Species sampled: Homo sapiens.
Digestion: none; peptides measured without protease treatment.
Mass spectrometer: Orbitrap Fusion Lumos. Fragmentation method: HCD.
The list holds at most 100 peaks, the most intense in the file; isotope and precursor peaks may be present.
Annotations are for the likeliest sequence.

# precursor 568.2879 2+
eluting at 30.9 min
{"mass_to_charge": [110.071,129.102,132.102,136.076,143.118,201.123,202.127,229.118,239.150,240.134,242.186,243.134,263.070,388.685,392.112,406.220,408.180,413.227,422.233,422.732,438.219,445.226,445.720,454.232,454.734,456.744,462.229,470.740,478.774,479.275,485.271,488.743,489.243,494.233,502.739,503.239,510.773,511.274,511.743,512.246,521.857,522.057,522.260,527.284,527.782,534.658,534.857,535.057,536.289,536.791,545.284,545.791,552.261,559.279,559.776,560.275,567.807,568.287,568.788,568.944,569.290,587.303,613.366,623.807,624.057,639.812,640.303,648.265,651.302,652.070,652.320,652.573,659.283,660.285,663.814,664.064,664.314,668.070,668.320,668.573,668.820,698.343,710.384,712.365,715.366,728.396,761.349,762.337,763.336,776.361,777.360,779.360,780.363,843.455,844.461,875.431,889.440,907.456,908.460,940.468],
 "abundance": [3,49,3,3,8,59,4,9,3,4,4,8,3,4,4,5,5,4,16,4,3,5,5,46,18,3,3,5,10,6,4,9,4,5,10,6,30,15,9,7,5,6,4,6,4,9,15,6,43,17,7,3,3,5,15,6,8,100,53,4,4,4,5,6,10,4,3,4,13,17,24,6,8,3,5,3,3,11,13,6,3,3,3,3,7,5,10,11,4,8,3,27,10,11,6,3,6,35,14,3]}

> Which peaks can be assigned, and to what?
132.102	y1 +L
408.180	y3 +M(ox)E
651.302	y5 +KD
779.360	y6 +Q
907.456	y7 +K
454.232	y7^2+
510.773	y8^2+ +I
229.118	b2 +DI
485.271	b4 +KQ
613.366	b5 +K
728.396	b6 +D
875.431	b7 +M(ox)
438.219	b7^2+
502.739	b8^2+ +E
243.134	y2-H2O
587.303	y5-CH4SO
715.366	y6-CH4SO
761.349	y6-H2O
762.337	y6-NH3
843.455	y7-CH4SO
889.440	y7-H2O
422.233	y7-CH4SO^2+
445.226	y7-H2O^2+
445.720	y7-NH3^2+
478.774	y8-CH4SO^2+
710.384	b6-H2O
940.468	b8-CH4SO
201.123	a2
536.289	p-CH4SO^2+
559.279	p-H2O^2+
559.776	p-NH3^2+
568.287	p^2+
242.186	int. IK
263.070	int. DM(ox)
392.112	int. DM(ox)E
202.127	a2 iso1
422.732	y7-CH4SO^2+ iso1
454.734	y7^2+ iso1
479.275	y8-CH4SO^2+ iso1
503.239	b8^2+ iso1
511.274	y8^2+ iso1
536.791	p-CH4SO^2+ iso1
560.275	p-NH3^2+ iso1
568.788	p^2+ iso1
569.290	p^2+ iso2
763.336	y6-NH3 iso1
780.363	y6 iso1
844.461	y7-CH4SO iso1
908.460	y7 iso1

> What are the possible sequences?
DIKQKDM(ox)EL, probability 99%

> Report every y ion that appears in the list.
y1, y3, y5, y6, y7 and y8.

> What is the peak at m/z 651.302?
Ion: y5. m/z: 651.302. Corresponds to the last 5 residues (KDMEL), charge 1+.

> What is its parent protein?
RNA polymerase II-associated protein 3 (RPAP3, Q9H6T3), residues 34 to 42.

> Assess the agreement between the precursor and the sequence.
With a calculated m/z of 568.2868, the error comes to +1.9 ppm.